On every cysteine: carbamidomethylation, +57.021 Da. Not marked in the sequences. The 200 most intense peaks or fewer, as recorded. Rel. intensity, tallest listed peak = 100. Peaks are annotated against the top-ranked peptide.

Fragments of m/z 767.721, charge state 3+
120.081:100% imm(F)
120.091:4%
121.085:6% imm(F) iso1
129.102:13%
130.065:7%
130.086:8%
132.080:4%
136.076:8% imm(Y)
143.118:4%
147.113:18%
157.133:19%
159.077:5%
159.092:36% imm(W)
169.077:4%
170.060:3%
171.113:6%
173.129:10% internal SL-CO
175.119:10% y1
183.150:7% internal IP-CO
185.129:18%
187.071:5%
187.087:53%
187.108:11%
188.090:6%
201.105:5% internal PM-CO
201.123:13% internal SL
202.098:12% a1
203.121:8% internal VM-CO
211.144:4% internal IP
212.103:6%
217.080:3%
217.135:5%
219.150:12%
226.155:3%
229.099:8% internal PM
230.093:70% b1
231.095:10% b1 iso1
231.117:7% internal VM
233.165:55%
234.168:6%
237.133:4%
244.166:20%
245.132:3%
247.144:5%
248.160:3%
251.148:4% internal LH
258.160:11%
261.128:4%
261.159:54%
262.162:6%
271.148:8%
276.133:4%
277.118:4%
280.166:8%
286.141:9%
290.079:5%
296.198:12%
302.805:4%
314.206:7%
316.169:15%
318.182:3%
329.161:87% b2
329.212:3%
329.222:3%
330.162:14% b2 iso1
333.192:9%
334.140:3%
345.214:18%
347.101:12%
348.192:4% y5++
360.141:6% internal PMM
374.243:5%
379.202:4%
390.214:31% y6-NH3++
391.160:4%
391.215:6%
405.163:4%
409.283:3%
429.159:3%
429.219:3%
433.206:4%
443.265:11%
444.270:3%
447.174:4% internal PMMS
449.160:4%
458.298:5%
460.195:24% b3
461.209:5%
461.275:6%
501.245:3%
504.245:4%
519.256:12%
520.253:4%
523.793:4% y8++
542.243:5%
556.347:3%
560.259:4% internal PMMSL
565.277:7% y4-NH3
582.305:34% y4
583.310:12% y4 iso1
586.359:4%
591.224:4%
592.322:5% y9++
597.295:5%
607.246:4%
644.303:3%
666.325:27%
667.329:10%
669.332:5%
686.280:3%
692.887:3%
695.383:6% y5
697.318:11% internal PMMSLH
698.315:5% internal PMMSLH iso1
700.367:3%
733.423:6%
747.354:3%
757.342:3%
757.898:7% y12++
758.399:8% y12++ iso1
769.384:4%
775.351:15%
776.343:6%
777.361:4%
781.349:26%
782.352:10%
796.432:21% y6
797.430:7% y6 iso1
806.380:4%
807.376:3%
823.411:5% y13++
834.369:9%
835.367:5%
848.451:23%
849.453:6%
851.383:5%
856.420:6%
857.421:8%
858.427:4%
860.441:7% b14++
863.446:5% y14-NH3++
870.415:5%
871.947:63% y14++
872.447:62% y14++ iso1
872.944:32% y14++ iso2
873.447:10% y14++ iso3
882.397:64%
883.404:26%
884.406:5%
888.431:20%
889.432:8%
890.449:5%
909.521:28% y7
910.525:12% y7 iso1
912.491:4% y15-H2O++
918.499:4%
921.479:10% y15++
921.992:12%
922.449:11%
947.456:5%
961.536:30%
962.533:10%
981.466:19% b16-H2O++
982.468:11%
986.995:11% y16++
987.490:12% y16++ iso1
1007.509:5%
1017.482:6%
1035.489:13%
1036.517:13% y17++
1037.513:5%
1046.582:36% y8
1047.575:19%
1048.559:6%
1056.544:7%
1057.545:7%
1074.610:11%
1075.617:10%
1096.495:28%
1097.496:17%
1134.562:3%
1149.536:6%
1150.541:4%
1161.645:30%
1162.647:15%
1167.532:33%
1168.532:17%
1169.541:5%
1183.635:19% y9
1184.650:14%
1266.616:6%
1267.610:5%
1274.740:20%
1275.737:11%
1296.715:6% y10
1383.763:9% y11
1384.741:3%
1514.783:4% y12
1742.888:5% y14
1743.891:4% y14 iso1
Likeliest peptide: [Carbamyl]-WVMVPMMSLHHLTIPYFR - high
Elemental formula: C108H161N27O23S3
Backbone bonds with an ion: 15 of 17
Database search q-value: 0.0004
Protein: Alpha-1-antichymotrypsin (SERPINA3, P01011)
Location: 238-255
Residues the ladder does not order: P15-F17

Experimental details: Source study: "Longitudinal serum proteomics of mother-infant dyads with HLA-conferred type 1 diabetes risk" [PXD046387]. The sample derives from Homo sapiens. Serum diluted in 8 M urea, reduced (DTT), alkylated (IAA), trypsin digested, SepPak desalted; 500 ng on EASY-nLC 1200 with 40 cm C18 column, Q Exactive HF, data-dependent top-15 HCD. Experimental condition: material: serum; clinical group: HLA-conferred type 1 diabetes risk; time: time of delivery. Proteins were digested with trypsin. MS2 spectra: HCD, acquired on Q Exactive HF.